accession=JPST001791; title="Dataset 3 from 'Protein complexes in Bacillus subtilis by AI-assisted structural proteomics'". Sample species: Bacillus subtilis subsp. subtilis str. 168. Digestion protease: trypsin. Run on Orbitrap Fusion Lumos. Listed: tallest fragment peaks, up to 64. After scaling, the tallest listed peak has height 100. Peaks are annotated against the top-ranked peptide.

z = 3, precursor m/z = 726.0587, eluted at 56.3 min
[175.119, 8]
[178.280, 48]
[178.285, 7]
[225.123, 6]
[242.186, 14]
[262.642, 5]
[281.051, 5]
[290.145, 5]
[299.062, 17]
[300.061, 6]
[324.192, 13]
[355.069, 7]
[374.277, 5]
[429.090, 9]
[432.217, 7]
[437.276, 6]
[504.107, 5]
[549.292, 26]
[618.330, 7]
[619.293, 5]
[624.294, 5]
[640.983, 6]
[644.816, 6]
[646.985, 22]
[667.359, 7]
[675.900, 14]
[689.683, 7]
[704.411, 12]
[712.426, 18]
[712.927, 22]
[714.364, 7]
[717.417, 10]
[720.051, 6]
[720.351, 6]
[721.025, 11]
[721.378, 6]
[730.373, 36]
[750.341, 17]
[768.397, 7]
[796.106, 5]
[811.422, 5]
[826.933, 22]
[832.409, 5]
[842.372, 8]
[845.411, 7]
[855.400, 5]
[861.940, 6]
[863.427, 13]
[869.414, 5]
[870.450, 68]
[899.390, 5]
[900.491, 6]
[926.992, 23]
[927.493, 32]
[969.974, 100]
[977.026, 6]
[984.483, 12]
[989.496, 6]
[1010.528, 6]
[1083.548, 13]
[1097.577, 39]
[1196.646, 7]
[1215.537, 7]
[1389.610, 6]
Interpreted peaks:
175.12 → y1
290.15 → y2
730.37 → y6
826.93 → y14++
870.45 → y15++
926.99 → y16++
618.33 → y16+++
225.12 → b2
324.19 → b3
437.28 → b4
667.36 → b12++
861.94 → y15-NH3++
720.05 → p-H2O+++
927.49 → y16++ isotope
Likeliest peptide: (pyro)-QIVISSDRPPKEIPTLEDR
Estimated confidence: high
Could also be: -
Precursor error: +0.3 ppm; Intensity explained: 29%; Order taken from the database: Q1-I2, S6-E12, P14-E17